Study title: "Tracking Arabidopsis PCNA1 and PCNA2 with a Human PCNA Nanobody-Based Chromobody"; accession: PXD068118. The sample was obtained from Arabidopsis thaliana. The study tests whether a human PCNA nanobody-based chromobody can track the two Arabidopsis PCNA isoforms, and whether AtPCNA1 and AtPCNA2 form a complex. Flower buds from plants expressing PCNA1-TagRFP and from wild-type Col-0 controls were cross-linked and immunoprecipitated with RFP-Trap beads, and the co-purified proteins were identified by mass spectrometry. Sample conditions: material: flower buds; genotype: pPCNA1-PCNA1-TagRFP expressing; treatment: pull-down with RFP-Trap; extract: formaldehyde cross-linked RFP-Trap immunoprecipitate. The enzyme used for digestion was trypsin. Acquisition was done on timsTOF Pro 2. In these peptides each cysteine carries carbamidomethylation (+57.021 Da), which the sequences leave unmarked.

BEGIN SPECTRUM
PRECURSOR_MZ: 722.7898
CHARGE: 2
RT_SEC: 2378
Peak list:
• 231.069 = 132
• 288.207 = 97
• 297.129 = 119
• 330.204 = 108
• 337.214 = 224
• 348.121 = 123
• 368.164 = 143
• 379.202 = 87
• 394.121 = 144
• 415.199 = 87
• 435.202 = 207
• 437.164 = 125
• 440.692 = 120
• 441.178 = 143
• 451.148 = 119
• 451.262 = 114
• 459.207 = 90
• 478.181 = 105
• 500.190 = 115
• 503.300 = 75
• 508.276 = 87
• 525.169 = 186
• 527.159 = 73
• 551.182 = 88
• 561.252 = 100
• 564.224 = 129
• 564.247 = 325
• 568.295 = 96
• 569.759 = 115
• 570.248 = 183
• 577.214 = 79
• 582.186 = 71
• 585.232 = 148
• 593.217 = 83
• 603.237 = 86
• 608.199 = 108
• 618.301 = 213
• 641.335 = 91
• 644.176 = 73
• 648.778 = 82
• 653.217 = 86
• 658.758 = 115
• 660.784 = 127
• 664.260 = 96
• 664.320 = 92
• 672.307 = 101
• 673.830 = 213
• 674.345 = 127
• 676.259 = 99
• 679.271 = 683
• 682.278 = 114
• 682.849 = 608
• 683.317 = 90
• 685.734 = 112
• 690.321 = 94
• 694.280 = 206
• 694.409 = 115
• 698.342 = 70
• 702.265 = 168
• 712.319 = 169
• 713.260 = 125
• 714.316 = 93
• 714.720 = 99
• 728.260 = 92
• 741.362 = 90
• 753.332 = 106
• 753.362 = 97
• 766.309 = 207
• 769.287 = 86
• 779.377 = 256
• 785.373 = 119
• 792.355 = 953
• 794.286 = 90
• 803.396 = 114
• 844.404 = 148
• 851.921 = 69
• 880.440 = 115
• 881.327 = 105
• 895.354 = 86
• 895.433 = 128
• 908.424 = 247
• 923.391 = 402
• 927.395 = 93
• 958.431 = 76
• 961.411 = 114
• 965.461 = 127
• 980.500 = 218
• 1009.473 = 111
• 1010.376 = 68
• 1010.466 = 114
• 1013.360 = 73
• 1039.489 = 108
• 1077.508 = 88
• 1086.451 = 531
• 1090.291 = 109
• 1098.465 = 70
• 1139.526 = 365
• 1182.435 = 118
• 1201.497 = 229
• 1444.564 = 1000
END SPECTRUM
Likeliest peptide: GAN[+0.9840]DYMLDEMER
P(correct): 98%
Molecular formula: C58H89N15O24S2 | Monoisotopic mass: 1443.5646 Da | Error: +0.3 ppm | Cleavages seen: 9 of 11 | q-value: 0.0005 | Neutral mass: 1443.565 Da
Peak annotations: internal N[+0.9840]DY 394.121 | y3 435.202 | y4 564.247 | b6 653.217 | y10^2 658.758 | y5 679.271 | y11^2 694.280 | b7 766.309 | y6 792.355 | b8 881.327 | y7 923.391 | b9 1010.376 | y8 1086.451 | y9 1201.497 | p 1444.564